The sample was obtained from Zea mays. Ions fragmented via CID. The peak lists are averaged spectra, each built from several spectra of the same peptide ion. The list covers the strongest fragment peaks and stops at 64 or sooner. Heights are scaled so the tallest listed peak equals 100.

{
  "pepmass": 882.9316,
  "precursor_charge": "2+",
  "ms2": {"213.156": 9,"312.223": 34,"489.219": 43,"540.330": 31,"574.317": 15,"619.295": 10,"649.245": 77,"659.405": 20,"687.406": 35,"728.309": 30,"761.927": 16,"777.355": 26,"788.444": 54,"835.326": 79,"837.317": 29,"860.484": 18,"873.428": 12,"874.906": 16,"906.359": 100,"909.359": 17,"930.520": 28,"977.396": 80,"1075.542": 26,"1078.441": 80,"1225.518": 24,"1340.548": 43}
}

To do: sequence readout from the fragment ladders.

The 2+ precursor ion, m/z 882.9316, has neutral mass 1763.849 Da.

For the y series, read from the C-terminus and start from water plus a proton (19.018):
y? 489.219: +470.201 = a gap (residues unknown)
y? 649.245: +160.026 = a mass that would fit C + G
y? 835.326: +186.081 = W
y? 906.359: +71.033 = A
y? 977.396: +71.037 = A
y? 1078.441: +101.045 = T
y? 1225.518: +147.077 = F
y? 1340.548: +115.030 = D
Gap between the last y ion and the whole peptide (MH+): 424.31 = a gap (residues unknown)

Starting from a proton (1.007), the b series reads from the N-terminus:
b2 213.156: +212.149 = a mass that would fit L/I + V
b3 312.223: +99.067 = V
b5 540.330: +228.107 = a mass that would fit D + L/I, or E + V, or M + P
b6 687.406: +147.076 = F
b7 788.444: +101.038 = T
b9 930.520: +142.076 = perhaps A + A

The complement of y 1340.548 lies 113.09 from b 312.223: L/I

So far the sequence reads <212.149>VLDFTAAW<160.026><470.201>, with masses in place of the unread parts. Each L may be isoleucine.

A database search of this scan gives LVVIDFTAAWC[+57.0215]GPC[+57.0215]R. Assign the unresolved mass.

LV accounts for the 212.149 gap (calc. 212.152).
C[+57.0215] accounts for the 160.026 gap (calc. 160.031).
GPC[+57.0215]R accounts for the 470.201 gap (calc. 470.206).
The whole peptide comes to 1763.849 Da, against 1763.849 measured.

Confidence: 0.99
Peak labels: {"b2": 213.156, "b3": 312.223, "y4": 489.219, "b5": 540.330, "y5": 649.245, "a6": 659.405, "b6": 687.406, "b7": 788.444, "y6": 835.326, "y7": 906.359, "b9": 930.520, "y8": 977.396, "y9": 1078.441, "y10": 1225.518, "y11": 1340.548}